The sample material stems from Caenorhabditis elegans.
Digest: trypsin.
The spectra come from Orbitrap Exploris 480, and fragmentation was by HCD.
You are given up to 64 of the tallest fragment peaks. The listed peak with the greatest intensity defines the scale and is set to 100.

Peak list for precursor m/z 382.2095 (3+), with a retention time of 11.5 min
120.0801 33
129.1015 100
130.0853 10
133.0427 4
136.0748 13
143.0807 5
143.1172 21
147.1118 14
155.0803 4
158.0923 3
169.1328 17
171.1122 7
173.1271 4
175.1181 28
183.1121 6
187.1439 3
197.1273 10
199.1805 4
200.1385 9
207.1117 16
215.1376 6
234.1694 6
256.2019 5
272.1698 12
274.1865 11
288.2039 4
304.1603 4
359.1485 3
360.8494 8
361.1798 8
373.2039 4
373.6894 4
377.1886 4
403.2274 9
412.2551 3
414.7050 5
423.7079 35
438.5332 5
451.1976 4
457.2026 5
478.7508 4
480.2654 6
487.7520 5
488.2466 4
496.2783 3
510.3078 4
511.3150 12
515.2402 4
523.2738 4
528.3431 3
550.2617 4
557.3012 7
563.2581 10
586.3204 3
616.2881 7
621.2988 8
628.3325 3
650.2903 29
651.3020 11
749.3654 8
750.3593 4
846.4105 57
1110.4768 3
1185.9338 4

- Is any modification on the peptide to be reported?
  Yes. The peptide carries the following: carbamidomethylation on C7.

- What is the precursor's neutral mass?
  1143.607 Da, the result of (m/z minus 1.00728) times 3.

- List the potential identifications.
  #1 VAKPVSC(cam)EVR | 0.99

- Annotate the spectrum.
  175.1181 [y1+], 274.1865 [y2+], 403.2274 [y3+], 563.2581 [y4+], 650.2903 [y5+], 846.4105 [y7+], 423.7079 [y7++], 487.7520 [y8++], 523.2738 [y9++], 171.1122 [b2+], 158.0923 [y1-NH3+], 414.7050 [y7-H2O++], 478.7508 [y8-H2O++], 143.1172 [a2+], 412.2551 [int KPVS], 133.0427 [imm. C(cam)]

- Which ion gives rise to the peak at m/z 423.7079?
  The peak at m/z 423.7079 is y7++: the last 7 residues (PVSCEVR), charge 2+.

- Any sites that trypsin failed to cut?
  No missed sites.

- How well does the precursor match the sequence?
  The error is -0.3 ppm, given a calculated m/z of 382.2096.

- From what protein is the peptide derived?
  Probable glutamine--tRNA ligase (qars-1, O62431), residues 690 to 699.